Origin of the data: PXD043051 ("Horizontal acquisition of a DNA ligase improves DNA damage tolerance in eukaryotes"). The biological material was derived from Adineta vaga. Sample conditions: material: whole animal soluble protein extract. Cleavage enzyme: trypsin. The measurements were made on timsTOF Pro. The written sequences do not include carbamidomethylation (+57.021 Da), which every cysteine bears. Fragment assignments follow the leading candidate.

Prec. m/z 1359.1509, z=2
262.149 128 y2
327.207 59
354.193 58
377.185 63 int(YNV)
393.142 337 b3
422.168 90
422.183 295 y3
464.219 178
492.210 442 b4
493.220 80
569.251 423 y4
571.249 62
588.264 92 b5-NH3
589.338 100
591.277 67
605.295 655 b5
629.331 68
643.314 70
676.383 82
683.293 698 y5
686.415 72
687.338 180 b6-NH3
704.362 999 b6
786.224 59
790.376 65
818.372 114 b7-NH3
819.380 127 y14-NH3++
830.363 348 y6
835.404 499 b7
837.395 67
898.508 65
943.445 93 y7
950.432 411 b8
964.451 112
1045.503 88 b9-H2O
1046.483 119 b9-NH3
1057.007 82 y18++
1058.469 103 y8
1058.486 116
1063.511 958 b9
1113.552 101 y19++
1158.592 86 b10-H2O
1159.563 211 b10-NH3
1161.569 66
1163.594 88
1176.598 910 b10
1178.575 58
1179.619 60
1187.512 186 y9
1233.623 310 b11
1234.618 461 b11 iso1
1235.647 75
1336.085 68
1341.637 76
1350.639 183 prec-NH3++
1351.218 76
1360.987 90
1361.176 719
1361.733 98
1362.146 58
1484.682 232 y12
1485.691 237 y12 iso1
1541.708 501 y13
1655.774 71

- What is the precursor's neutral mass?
  Subtract 1.00728 from the m/z and multiply the result by 2: 2716.287 Da.

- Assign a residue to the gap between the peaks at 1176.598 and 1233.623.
  Observed difference: 57.025. Matching residue: glycine (G). Residue mass: 57.021.

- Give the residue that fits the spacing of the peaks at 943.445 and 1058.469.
  The difference is 115.024, which corresponds to aspartate (D), residue mass 115.027.

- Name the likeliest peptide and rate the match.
    DYNVLVMDLLGPSLEDLFNFCSR - 0.99

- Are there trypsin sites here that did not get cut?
  Zero missed sites.

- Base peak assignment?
  The identity of the m/z 704.362 peak is b6: the first 6 residues (DYNVLV), charge 1+.

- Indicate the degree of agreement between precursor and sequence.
  From the calculated m/z, 1359.1511, an error of -0.2 ppm follows.

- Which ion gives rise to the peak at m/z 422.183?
  The peak at m/z 422.183 is the ion y3, which here means the last 3 residues (CSR), charge 1+.